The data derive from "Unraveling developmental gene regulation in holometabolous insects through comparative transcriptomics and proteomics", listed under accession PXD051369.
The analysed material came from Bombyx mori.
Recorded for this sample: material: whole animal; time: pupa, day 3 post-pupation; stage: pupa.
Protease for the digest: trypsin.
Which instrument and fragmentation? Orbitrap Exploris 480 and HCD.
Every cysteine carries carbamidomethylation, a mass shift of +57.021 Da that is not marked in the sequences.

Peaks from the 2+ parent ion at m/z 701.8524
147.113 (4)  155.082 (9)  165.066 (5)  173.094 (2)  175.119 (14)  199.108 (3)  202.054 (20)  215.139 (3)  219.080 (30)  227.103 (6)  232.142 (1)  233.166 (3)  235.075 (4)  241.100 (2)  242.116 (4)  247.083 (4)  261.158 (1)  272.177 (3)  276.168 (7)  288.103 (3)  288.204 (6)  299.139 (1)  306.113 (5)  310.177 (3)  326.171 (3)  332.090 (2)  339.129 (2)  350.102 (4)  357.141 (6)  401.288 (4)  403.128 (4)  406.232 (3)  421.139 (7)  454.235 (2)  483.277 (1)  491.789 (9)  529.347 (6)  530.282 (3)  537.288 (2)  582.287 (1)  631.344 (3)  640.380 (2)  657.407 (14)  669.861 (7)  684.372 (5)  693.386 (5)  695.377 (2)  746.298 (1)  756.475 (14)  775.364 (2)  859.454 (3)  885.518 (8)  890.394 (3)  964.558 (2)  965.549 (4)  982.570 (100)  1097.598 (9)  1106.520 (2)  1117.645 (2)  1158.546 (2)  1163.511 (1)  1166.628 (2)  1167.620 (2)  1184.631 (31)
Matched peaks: y1 +R at 175.12; y2 +L at 288.20; y3 +I at 401.29; y4 +Q at 529.35; y5 +Q at 657.41; y6 +V at 756.48; y7 +E at 885.52; y8 +P at 982.57; y8++ at 491.79; y9 +D at 1097.60; y10 +S at 1184.63; b2 +AM(+15.99) at 219.08; b3 +S at 306.11; b4 +D at 421.14; b7 +PEV at 746.30; y5-NH3 at 640.38; y8-H2O at 964.56; y8-NH3 at 965.55; y8-NH3++ at 483.28; y10-H2O at 1166.63; b2-CH4SO at 155.08; b3-CH4SO at 242.12; b3-H2O at 288.10; b4-CH4SO at 357.14; b4-H2O at 403.13; prec-CH4SO++ at 669.86; internal-PE-CO at 199.11; internal-PE at 227.10; internal-M(+15.99)S at 235.08; internal-PEV at 326.17; internal-M(+15.99)SD-H2O at 332.09; internal-M(+15.99)SD at 350.10; internal-PEVQQ at 582.29; internal-PEVQQI at 695.38
Shortlist:
  AM(+15.99)SDPEVQQILR, probability 0.99
PTMs: oxidation on M2
Formula: C58H99N17O21S
Theoretical neutral mass: 1401.6922 Da
Precursor mass error: -1.4 ppm
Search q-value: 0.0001
Taxon: Bombyx mori
Measured neutral mass: 1401.690 Da